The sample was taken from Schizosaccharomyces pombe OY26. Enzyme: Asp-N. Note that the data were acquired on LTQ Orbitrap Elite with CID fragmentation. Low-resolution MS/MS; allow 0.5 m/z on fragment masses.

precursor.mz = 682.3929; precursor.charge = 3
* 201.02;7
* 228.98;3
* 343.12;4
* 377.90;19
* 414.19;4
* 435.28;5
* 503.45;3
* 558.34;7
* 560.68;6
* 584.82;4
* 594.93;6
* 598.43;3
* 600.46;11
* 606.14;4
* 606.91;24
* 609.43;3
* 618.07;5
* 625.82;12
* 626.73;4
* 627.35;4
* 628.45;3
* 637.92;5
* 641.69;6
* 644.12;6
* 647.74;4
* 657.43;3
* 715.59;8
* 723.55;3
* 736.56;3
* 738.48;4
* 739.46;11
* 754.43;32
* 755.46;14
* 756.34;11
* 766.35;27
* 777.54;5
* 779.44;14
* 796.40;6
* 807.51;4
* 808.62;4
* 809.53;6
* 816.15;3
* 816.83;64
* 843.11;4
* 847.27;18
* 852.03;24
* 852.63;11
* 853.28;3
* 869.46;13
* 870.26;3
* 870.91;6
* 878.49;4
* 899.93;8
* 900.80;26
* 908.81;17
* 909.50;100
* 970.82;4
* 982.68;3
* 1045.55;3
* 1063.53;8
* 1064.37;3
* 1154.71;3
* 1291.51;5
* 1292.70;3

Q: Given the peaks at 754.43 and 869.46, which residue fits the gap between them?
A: The residue matching the gap of 115.03 is aspartate (D), residue mass 115.03.

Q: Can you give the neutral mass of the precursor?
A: 2044.157 Da, which is the difference m/z − 1.00728 multiplied by 3.

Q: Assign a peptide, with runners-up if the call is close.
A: DINATTFKATIDPVAKVLK
Certainty: high

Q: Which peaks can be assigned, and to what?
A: a2 (201.02), b2 (228.98), b3 (343.12), y7^2 (377.90), b4 (414.19), y8^2 (435.28), y5 (558.34), y17-H2O^3 (600.46), y6 (657.43), y13^2 (715.59), y7 (754.43), y7 M+1 (755.46), y14^2 (766.35), y15^2 (816.83), y16^2 (852.03), y8 (869.46), y8 M+1 (870.26), y17^2 (909.50), y9 (982.68), b10-H2O (1045.55), b10 (1063.53), b10 M+1 (1064.37), y11 (1154.71), b12 (1291.51), b12 M+1 (1292.70)